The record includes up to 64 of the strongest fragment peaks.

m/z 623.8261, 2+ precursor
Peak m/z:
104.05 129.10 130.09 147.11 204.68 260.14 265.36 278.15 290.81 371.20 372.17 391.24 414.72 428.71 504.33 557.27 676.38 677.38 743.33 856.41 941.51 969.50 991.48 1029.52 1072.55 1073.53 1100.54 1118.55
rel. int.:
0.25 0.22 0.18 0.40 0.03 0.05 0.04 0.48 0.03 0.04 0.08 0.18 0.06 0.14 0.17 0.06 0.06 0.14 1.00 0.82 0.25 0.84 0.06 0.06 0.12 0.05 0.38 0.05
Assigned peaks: {"b7": 743.33, "b9": 969.50, "b8": 856.41, "y2": 278.15, "y1": 147.11, "b10": 1100.54, "immonium M": 104.05, "y1-H2O": 129.10, "y3": 391.24, "y1-NH3": 130.09, "y4": 504.33, "b8^2": 428.71, "a10": 1072.55, "b7^2": 372.17, "b5": 557.27, "y9": 991.48, "y2-H2O": 260.14}
Proposed sequence: VRDGEADILMK
Conf.: very high
Molecular formula: C52H91N15O18S
Precursor error: -0.9 ppm
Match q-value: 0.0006
Source protein: Phosphate butyryltransferase (CPZ25_017115, A0A4P9CBH7)
Location: 89-99
Taxon: Eubacterium maltosivorans
Precursor neutral mass: 1245.638 Da

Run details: The sample material stems from Eubacterium maltosivorans. Recorded for this sample: material: cells; medium: basal medium with 2.5 g/L peptone and 2.5 g/L yeast extract; treatment: carnitine; dose: 20 mM; time: late exponential phase. Proteins were cut into peptides with trypsin. Fragmentation was carried out by HCD, with Orbitrap Exploris 480 as the instrument.